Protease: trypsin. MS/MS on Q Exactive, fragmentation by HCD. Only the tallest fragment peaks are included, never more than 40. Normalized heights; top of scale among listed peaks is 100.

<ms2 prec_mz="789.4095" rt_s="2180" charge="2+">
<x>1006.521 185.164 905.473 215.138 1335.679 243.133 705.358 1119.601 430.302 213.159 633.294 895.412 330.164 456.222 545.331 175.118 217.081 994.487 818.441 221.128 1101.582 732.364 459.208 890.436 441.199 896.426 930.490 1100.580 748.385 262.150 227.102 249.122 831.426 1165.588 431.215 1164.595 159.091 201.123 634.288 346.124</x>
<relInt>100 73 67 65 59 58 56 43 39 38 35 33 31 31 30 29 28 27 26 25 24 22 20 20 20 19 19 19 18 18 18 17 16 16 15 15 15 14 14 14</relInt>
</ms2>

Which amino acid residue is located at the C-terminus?
Lysine (K).

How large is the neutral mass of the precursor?
1576.804 Da, from (m/z − 1.00728) × 2.

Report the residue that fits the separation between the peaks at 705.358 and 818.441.
For a gap of 113.083, the match is leucine or isoleucine (L/I), with residue mass 113.084.

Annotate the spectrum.
m/z 430.302: y4
m/z 545.331: y5
m/z 705.358: y6
m/z 818.441: y7
m/z 905.473: y8
m/z 1006.521: y9
m/z 1119.601: y10
m/z 1335.679: y12
m/z 243.133: b2
m/z 330.164: b3
m/z 459.208: b4
m/z 441.199: b4-H2O
m/z 215.138: a2
m/z 431.215: a4
m/z 201.123: int. SI
m/z 217.081: int. ES
m/z 346.124: int. ESE

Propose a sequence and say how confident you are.
IESELTSIC[Carbamidomethyl]N[Deamidated]GILK (99%)